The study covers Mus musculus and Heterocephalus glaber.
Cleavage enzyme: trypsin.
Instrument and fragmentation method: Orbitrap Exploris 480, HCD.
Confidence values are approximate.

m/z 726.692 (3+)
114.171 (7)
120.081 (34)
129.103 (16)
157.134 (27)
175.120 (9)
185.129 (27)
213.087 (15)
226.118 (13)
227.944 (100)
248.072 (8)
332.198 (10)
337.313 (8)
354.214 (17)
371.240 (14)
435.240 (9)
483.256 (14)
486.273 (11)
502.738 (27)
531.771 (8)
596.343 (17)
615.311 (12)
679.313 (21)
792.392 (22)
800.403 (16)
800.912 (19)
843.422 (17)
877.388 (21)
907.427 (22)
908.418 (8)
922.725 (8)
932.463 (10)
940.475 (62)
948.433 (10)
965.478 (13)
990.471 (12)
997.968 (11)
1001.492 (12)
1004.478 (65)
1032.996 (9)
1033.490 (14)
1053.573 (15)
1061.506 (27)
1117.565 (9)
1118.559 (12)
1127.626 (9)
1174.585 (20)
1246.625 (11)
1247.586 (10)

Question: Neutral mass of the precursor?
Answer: The value is 2177.054 Da, the product of (m/z − 1.00728) and 3.

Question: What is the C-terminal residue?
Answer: The residue is arginine (R).

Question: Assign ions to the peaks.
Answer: 175.12 is y1 +R | 435.24 is y3 +LM(ox) | 679.31 is y5 +ED | 792.39 is y6 +L | 907.43 is y7 +D | 1004.48 is y8 +P | 502.74 is y8(2+) | 1117.57 is y9 +L | 800.40 is y13(2+) | 1033.00 is y17(2+) | 185.13 is b2 +IA | 332.20 is b3 +F | 932.46 is b8 | 1061.51 is b9 +E | 1174.59 is b10 +L | 371.24 is y3-CH4SO | 615.31 is y5-CH4SO | 843.42 is y7-CH4SO | 940.48 is y8-CH4SO | 157.13 is a2 | 213.09 is PD internal | 226.12 is PQ internal | 248.07 is SC(cam) internal | 354.21 is PQK internal | 483.26 is PQKE internal | 596.34 is PQKEL internal | 120.08 is immonium F | 800.91 is y13(2+) iso1 | 1033.49 is y17(2+) iso1 | 1118.56 is y9 iso1

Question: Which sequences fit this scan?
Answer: {"IAFSC(cam)PQKELPDLEDLM(ox)R": "99%"}

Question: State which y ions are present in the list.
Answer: y1, y3, y5, y6, y7, y8, y9, y13 and y17.